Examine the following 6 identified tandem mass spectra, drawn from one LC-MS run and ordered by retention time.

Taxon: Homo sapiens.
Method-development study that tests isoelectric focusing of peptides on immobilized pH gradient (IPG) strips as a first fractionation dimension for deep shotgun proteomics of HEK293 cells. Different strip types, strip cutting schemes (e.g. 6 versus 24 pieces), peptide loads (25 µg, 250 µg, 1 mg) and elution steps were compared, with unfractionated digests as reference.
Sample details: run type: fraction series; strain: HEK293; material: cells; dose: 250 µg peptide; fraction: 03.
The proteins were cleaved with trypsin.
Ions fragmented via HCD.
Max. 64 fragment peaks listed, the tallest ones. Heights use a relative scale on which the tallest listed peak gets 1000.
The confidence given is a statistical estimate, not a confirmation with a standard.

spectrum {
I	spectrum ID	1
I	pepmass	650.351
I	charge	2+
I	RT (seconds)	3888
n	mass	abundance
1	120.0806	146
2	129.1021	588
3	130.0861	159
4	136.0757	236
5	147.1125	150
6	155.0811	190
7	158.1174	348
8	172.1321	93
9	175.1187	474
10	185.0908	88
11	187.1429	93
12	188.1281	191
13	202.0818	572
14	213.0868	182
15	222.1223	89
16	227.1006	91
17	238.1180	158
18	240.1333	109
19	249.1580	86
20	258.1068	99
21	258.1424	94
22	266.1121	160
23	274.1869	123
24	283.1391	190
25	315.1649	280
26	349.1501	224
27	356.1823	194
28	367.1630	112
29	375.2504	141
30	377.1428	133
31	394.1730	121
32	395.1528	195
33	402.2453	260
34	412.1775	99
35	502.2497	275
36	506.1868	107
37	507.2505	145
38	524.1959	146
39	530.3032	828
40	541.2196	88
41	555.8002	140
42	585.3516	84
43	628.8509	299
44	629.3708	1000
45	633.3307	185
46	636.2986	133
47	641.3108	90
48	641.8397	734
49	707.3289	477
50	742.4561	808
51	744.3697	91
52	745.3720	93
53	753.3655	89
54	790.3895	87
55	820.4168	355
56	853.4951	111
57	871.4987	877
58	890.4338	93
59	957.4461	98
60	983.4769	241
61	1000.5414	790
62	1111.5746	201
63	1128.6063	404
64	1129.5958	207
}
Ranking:
1) [Carbamyl]-KQEELVQQVR (very strong)
Modifications: carbamylation on the N-terminus; Protein: Methyl-CpG-binding domain protein 3 (MBD3, O95983); Measured neutral mass: 1298.687 Da
Assignments:
175.12  y1+
274.19  y2+
402.25  y3+
530.30  y4+
629.37  y5+
742.46  y6+
871.50  y7+
1000.54  y8+
1128.61  y9+
853.50  y7-H2O+
1111.57  y9-NH3+
555.80  y9-H2O++
283.14  b2-NH3+
412.18  b3-NH3+
541.22  b4-NH3+
641.84  p-NH3++
258.11  int(QE)

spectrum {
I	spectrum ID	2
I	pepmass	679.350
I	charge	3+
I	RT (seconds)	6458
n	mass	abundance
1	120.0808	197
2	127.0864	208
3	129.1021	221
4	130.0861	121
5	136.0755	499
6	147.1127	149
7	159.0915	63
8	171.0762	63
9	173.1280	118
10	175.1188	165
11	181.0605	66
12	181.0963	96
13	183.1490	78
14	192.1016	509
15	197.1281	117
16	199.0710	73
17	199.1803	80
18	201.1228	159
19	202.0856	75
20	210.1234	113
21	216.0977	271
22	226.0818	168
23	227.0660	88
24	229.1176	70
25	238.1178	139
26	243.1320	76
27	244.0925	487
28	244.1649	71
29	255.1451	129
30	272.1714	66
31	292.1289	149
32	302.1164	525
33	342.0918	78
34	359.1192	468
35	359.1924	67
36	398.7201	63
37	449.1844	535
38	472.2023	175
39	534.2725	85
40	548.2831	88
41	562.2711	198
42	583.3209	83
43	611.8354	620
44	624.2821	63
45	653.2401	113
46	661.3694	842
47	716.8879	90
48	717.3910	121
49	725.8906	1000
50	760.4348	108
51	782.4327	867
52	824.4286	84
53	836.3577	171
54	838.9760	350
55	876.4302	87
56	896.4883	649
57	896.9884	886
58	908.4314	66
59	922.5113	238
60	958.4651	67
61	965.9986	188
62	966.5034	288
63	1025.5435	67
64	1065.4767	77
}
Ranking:
1) NEDLLEVGSRPGPASQLPR isolated at M+1 (strong)
Modifications: none; Protein: 28S rRNA (cytosine-C(5))-methyltransferase (NSUN5, Q96P11); Measured neutral mass: 2035.028 Da (M+1 peak)
Assignments:
175.12  y1+
272.17  y2+
922.51  y9+
583.32  y11++
611.84  y12++
661.37  y13++
725.89  y14++
782.43  y15++
838.98  y16++
896.49  y17++
244.09  b2+
359.12  b3+
472.20  b4+
255.15  y2-NH3+
716.89  y14-H2O++
226.08  b2-H2O+
227.07  b2-NH3+
342.09  b3-NH3+
216.10  a2+
201.12  int(DL-CO)
229.12  int(DL)
243.13  int(LE)
717.39  y14-H2O++ isotope
896.99  y17++ isotope

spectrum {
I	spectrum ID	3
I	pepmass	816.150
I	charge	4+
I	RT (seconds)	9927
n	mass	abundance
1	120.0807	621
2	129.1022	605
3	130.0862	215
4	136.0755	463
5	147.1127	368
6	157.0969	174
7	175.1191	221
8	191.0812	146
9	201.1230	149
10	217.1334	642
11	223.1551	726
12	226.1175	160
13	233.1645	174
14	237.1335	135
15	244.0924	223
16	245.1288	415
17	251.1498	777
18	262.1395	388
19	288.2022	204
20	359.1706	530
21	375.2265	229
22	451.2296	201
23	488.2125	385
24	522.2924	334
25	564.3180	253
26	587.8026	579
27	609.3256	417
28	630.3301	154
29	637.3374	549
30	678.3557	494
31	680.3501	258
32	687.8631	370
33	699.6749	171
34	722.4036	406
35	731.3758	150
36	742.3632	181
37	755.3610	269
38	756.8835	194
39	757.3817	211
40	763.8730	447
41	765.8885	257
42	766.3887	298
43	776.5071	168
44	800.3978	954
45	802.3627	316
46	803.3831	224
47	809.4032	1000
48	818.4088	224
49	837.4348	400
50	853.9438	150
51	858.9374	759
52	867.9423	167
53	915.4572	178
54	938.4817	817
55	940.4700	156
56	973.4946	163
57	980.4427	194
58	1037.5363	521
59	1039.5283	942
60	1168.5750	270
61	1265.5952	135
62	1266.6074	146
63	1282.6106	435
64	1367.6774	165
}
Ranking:
1) HIAELNPYVHVTSSSVPFNETTDLSFLDK isolated at M+1 (strong)
2) HIAELNPYVHVTSSSVPFN[Deamidated]ETTDLSFLDK (very weak)
Modifications: none; Protein: Ubiquitin-like modifier-activating enzyme 6 (UBA6, A0AVT1); Measured neutral mass: 3260.571 Da (M+1 peak)
Assignments for the leading candidate:
147.11  y1+
262.14  y2+
375.23  y3+
522.29  y4+
609.33  y5+
722.40  y6+
837.43  y7+
1039.53  y9+
1168.58  y10+
1282.61  y11+
763.87  y13++
251.15  b2+
451.23  b4+
226.12  b4++
564.32  b5+
678.36  b6+
938.48  b8+
1037.54  b9+
587.80  b10++
637.34  b11++
687.86  b12++
731.38  b13++
818.41  b15++
867.94  b16++
129.10  y1-H2O+
130.09  y1-NH3+
1265.60  y11-NH3+
755.36  y13-NH3++
765.89  b14-H2O++
809.40  b15-H2O++
858.94  b16-H2O++
223.16  a2+
201.12  int(VT)
217.13  int(PF-CO)
237.13  int(VH)
244.09  int(NE)
245.13  int(PF)
359.17  int(PFN)
488.21  int(PFNE)
120.08  imm(F)
136.08  imm(Y)
766.39  b14-H2O++ isotope
1266.61  y11-NH3+ isotope

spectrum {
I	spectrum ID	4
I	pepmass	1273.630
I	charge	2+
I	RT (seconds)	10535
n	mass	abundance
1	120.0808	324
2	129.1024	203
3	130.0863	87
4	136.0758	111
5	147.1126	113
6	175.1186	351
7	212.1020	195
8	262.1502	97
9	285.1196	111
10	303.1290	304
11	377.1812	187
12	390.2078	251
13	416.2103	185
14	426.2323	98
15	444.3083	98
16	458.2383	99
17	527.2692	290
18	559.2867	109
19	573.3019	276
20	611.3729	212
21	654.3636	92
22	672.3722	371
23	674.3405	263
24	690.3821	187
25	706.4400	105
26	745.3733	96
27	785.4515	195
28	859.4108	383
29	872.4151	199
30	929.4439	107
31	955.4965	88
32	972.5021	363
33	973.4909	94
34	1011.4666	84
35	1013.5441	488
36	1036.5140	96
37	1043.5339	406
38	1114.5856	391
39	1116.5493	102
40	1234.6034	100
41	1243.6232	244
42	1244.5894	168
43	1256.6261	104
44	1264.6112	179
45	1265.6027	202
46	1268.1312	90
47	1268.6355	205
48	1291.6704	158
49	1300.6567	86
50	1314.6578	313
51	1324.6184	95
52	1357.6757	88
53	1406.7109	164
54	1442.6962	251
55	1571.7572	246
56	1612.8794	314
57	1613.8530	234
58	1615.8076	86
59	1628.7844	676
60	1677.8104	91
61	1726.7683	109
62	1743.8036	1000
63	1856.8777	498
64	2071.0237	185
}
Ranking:
1) GTAFVTLLN[Deamidated]GEQAEAAINAFHQSR (very strong)
Modifications: deamidation on N9; Protein: Ribonucleoprotein PTB-binding 1 (RAVER1, Q8IY67); Measured neutral mass: 2545.245 Da
Assignments:
175.12  y1+
262.15  y2+
390.21  y3+
527.27  y4+
674.34  y5+
745.37  y6+
859.41  y7+
972.50  y8+
1043.53  y9+
1114.59  y10+
1243.62  y11+
1314.66  y12+
1442.70  y13+
1571.76  y14+
1628.78  y15+
1743.80  y16+
872.42  y16++
1856.88  y17+
2071.02  y19+
377.18  b4+
690.38  b7+
1726.77  y16-NH3+
212.10  b3-H2O+
458.24  b5-H2O+
559.29  b6-H2O+
672.37  b7-H2O+
785.45  b8-H2O+
1264.61  p-H2O++
120.08  imm(F)

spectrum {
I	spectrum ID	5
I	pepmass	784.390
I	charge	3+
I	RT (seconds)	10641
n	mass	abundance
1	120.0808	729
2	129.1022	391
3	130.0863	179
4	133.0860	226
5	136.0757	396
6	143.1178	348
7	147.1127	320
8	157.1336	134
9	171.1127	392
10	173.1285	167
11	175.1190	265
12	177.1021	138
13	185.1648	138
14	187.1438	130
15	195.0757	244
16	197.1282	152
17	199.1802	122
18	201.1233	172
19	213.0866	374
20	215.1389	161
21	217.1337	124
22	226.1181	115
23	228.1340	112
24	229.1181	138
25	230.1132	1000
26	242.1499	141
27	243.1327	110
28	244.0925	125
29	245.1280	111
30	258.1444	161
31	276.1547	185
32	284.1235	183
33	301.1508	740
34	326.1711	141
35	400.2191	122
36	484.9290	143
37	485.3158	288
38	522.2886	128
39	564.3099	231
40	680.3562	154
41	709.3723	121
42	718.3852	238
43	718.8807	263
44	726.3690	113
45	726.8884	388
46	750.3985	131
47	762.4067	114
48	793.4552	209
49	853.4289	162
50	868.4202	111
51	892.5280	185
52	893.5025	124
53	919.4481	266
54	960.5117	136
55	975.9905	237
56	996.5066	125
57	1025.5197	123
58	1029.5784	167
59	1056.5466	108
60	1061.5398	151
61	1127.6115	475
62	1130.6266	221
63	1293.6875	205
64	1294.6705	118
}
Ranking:
1) TQAVLDQSDVYTHVLSAFVEK isolated at M+1 (strong)
Modifications: none; Protein: Regulator of MON1-CCZ1 complex (RMC1, Q96DM3); Measured neutral mass: 2350.148 Da (M+1 peak)
Assignments:
147.11  y1+
276.15  y2+
522.29  y4+
680.36  y6+
793.46  y7+
892.53  y8+
1029.58  y9+
1130.63  y10+
1293.69  y11+
919.45  y16++
975.99  y17++
1025.52  y18++
230.11  b2+
301.15  b3+
400.22  b4+
129.10  y1-H2O+
130.09  y1-NH3+
258.14  y2-H2O+
853.43  y15-NH3++
213.09  b2-NH3+
284.12  b3-NH3+
143.12  int(AV-CO)
171.11  int(AV)
173.13  int(LS-CO)
201.12  int(LS)
229.12  int(LD)
244.09  int(DQ)
120.08  imm(F)
136.08  imm(Y)

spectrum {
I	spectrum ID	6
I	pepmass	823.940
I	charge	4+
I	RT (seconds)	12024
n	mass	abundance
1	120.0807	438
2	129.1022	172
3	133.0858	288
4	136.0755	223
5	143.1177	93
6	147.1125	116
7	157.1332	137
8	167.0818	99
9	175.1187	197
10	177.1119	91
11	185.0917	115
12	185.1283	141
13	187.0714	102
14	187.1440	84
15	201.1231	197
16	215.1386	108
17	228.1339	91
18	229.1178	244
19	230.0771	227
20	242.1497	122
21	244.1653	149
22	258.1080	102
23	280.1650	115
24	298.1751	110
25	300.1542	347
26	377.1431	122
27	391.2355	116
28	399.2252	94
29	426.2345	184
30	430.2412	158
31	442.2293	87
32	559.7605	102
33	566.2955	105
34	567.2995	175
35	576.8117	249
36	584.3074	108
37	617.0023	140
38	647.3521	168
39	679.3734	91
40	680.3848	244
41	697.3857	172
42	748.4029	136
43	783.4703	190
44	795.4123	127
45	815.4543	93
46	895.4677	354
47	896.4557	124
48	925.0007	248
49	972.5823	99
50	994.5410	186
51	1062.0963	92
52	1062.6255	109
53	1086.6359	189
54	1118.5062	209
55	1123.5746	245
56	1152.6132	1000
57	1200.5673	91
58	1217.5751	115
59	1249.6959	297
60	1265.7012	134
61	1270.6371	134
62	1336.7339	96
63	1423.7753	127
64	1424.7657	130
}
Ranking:
1) AIEQFQTENGVLLPSLQSALPFLDLHGTPR isolated at M+1 (strong)
Modifications: none; Protein: Negative elongation factor B (NELFB, Q8WX92); Measured neutral mass: 3291.731 Da (M+1 peak)
Assignments:
175.12  y1+
430.24  y4+
567.30  y5+
680.38  y6+
795.41  y7+
1152.61  y10+
576.81  y10++
1265.70  y11+
1336.73  y12+
1423.78  y13+
925.00  y17++
617.00  y17+++
185.13  b2+
442.23  b4+
1118.51  b10+
1217.58  b11+
157.13  a2+
280.17  int(LPS-H2O)
298.18  int(LPS)
426.23  int(PSLQ)
584.31  int(PSLQSA)
120.08  imm(F)